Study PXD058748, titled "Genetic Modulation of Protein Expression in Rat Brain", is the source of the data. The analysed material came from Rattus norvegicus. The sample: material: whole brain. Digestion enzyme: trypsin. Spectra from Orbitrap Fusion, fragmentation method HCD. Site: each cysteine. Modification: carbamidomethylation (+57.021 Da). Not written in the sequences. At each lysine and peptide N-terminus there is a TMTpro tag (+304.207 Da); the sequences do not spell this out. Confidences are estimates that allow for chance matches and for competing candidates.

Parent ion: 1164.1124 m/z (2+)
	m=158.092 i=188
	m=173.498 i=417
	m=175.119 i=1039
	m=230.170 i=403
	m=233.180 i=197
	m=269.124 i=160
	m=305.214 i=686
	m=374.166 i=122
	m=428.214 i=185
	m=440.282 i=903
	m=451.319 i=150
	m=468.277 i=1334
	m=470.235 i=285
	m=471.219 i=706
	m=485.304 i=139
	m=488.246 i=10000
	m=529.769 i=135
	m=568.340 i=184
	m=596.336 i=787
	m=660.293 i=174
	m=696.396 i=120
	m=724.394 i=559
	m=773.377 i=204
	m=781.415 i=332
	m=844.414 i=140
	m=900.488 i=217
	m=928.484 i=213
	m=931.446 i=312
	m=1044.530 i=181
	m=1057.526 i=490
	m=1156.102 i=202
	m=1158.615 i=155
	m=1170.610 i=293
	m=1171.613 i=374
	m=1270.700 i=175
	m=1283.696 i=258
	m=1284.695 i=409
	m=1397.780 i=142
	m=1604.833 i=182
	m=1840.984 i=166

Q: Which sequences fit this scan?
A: YQQGFELLLSALGDPSER (prob. 99%)

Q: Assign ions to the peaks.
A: y1 = 175.119 | y4 = 488.246 | y6 = 660.293 | y7 = 773.377 | y8 = 844.414 | y9 = 931.446 | y10 = 1044.530 | y12 = 1270.700 | b1 = 468.277 | b2 = 596.336 | b3 = 724.394 | b4 = 781.415 | b5 = 928.484 | b6 = 1057.526 | b7 = 1170.610 | b8 = 1283.696 | y1-NH3 = 158.092 | y3-NH3 = 374.166 | y4-H2O = 470.235 | y4-NH3 = 471.219 | a1 = 440.282 | a2 = 568.340 | a3 = 696.396 | a5 = 900.488 | cleaved tag = 305.214 | b7 iso1 = 1171.613

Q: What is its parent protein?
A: RAB11-binding protein RELCH (Relch, A0A8I5ZRA1), residues 687 to 704.

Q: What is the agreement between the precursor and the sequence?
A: -1.2 ppm, based on a calculated m/z of 1164.1138.

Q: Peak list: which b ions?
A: b1, b2, b3, b4, b5, b6, b7 and b8.

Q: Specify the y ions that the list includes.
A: y1, y4, y6, y7, y8, y9, y10 and y12.